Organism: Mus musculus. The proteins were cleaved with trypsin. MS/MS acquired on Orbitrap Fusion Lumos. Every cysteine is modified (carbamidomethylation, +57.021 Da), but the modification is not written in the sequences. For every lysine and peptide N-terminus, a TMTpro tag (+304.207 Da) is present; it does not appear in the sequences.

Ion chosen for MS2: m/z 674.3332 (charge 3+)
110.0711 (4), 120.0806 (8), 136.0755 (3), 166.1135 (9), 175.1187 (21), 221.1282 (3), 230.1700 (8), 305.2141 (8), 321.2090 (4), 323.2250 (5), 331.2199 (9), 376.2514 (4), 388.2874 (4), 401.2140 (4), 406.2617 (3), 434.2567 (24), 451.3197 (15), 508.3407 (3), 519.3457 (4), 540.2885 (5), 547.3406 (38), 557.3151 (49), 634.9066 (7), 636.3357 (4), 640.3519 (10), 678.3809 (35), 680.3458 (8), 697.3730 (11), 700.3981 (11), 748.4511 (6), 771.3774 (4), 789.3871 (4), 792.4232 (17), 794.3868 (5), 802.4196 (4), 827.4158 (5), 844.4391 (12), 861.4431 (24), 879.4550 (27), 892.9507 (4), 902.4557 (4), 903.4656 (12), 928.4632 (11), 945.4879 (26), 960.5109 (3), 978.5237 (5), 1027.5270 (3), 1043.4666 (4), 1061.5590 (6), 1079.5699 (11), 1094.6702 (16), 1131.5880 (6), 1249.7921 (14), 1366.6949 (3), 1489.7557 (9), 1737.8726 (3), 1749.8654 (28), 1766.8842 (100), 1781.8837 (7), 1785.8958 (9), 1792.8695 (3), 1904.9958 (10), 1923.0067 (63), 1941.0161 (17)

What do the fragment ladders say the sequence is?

Taking the precursor at m/z 674.3332 with its charge of 3+, we get a neutral mass of 2019.978 Da.

y series, C-terminal end first, starting from the mass of water plus a proton (19.018):
y1 175.1187: +156.1009 = R
y2 331.2199: +156.1012 = R
y4 557.3151: +226.0952 = a gap that could be E + P
y? 1043.4666: +486.1515 = a gap, left open
Mass difference, last y ion to MH+: 977.52 = a gap, left open

b-ion ladder, read starting at the N-terminus, from a single proton (1.007):
b1 434.2567: +433.2494 = E with the terminal +304.21
b2 547.3406: +113.0839 = L/I
b3 678.3809: +131.0403 = M
b4 792.4232: +114.0423 = N
b5 879.4550: +87.0318 = S
b6 978.5237: +99.0687 = V
b7 1079.5699: +101.0462 = T

The complement of y 557.3151 lies 385.11 from b 1079.5699: a gap, left open

Result: ELMNSVT<gap 385.11><gap 226.0952>RR, incomplete where a mass is shown. Each L may be isoleucine.

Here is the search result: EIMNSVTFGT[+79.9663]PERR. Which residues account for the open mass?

FGT[+79.9663] accounts for the 385.11 gap (calc. 385.104).
PE accounts for the 226.0952 gap (calc. 226.095).
Its calculated mass is 2019.977 Da, and the precursor gives 2019.978.

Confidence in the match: high
Assignments: {"557.3151": "y4", "547.3406": "b2", "678.3809": "b3", "879.4550": "b5", "945.4879": "y8-H3PO4", "861.4431": "b5-H2O", "434.2567": "b1", "175.1187": "y1", "792.4232": "b4", "844.4391": "y7-H3PO4", "697.3730": "y6-H3PO4", "1079.5699": "b7", "640.3519": "y5-H3PO4", "166.1135": "y2^2", "1489.7557": "y13-H3PO4", "331.2199": "y2", "305.2141": "intact tag", "120.0806": "imm F", "1061.5590": "b7-H2O", "1131.5880": "y10-H3PO4", "978.5237": "b6", "540.2885": "y4-NH3", "1043.4666": "y8", "519.3457": "a2", "406.2617": "a1", "1366.6949": "b10-H3PO4", "960.5109": "b6-H2O"}